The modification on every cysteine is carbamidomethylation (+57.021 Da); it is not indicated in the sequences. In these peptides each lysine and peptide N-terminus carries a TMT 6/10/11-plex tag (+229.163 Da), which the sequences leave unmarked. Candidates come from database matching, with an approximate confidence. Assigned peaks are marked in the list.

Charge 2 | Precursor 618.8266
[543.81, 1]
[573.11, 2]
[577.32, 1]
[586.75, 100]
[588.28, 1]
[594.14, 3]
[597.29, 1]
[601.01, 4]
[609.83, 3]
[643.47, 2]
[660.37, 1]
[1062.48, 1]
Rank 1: not identified
Measured neutral mass: 1235.639 Da

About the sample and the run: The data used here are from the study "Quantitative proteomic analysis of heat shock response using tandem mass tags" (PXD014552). The sample was prepared from Saccharomyces cerevisiae. Conditions of this sample: run type: fraction series; method: TMT 2-plex, multinotch SPS-MS3, Orbitrap Fusion; fraction: fraction 9. Expect fragment mass errors of up to 0.5 m/z.